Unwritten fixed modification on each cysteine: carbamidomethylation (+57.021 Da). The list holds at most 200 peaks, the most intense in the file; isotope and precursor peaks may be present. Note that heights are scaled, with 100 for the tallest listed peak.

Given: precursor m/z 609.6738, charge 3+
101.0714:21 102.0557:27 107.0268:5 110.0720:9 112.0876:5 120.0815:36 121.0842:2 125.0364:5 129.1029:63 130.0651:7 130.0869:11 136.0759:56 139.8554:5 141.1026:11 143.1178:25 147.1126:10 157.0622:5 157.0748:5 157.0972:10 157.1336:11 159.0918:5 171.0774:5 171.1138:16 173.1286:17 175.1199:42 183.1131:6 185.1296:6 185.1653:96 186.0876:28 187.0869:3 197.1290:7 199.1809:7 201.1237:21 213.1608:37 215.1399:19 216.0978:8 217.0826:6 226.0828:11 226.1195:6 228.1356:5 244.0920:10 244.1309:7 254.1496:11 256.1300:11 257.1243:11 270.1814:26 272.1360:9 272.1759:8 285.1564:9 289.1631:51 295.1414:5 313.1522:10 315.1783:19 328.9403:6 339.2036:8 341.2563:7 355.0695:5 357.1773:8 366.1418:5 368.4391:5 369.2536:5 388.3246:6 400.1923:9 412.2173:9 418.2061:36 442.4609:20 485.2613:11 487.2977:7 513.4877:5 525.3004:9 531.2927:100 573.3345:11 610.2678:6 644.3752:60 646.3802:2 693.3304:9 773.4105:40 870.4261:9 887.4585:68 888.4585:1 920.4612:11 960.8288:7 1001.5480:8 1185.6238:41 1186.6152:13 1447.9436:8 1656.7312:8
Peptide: VIGVSSVGQLNEIIENR
How sure: almost certain
Formula: C78H135N23O27
Calculated monoisotopic mass: 1825.9898 Da
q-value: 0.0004
From protein: AAA+ ATPase domain-containing protein (HMPREF9195_02261, A0AA87NSS3)
Observed mass: 1826.000 Da
Order not fixed by the main ion series: V1-I2, S5-V7, G8-L10
Explained peaks: {"175.12": "y1", "289.16": "y2", "418.21": "y3", "531.29": "y4", "644.38": "y5", "773.41": "y6", "887.46": "y7", "1185.62": "y10", "213.16": "b2", "270.18": "b3", "369.25": "b4", "272.14": "y2-17", "400.19": "y3-18", "870.43": "y7-17", "525.30": "b6-18", "185.17": "a2", "341.26": "a4", "129.10": "internal GV-28", "143.12": "internal IG-28", "157.10": "internal GV", "171.11": "internal IG", "186.09": "internal GQ", "216.10": "internal NE-28", "226.08": "internal NE-18", "226.12": "internal GVS-18", "228.14": "internal LN", "244.09": "internal NE", "244.13": "internal GVS", "285.16": "internal VGQ", "357.18": "internal LNE", "485.26": "internal EIIE", "101.07": "imm(Q)", "102.06": "imm(E)", "112.09": "imm(R-17)", "888.46": "y7 isotope"}

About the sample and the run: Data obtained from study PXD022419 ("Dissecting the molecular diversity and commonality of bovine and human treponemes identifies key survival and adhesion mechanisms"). Conditions of this sample: organism: Treponema sp. T19; material: cell pellet. Proteins were cut into peptides with trypsin. Spectra were acquired on Q Exactive.